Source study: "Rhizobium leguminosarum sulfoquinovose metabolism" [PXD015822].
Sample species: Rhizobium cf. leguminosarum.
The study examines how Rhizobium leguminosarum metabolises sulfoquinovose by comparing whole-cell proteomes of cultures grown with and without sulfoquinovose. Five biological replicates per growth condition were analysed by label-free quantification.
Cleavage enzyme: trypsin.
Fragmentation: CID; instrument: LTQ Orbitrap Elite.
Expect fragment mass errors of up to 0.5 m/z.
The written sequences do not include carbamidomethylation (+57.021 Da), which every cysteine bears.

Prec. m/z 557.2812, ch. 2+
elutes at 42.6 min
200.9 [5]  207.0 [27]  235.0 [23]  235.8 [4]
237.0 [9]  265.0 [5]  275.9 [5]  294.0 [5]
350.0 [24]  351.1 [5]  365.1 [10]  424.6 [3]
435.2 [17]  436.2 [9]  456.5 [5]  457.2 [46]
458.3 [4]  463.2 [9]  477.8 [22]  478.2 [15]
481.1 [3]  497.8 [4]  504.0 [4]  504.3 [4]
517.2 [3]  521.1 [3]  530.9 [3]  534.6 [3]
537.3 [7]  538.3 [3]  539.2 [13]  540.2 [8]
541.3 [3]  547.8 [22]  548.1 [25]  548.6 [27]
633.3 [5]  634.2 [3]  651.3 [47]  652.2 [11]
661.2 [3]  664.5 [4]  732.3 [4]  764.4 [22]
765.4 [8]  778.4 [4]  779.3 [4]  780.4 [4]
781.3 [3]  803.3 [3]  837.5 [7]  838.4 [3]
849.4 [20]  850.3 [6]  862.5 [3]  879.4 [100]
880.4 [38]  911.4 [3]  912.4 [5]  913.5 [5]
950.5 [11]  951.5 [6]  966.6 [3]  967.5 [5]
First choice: YADINTAAFK [0.99]
Modified residues: none | Molecular formula: C51H76N12O16 | Theoretical neutral mass: 1112.5502 Da | Bond coverage: 9 of 9 | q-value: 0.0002 | Precursor neutral mass: 1112.548 Da | Order taken from the database: none
Fragment ions:
  879.4 y8
  651.3 y6
  880.4 y8 13C
  207.0 a2
  548.1 parent-H2O 2+
  350.0 b3
  235.0 b2
  764.4 y7
  435.2 a4
  652.2 y6 13C
  950.5 y9
  365.1 y3
  463.2 b4
  436.2 y4
  765.4 y7 13C
  537.3 y5
  951.5 y9 13C
  633.3 y6-H2O
  967.5 b9
  351.1 b3 13C
  294.0 y2
  732.3 b7-NH3
  862.5 y8-NH3
  661.2 b6-NH3
  803.3 b8-NH3
  538.3 y5 13C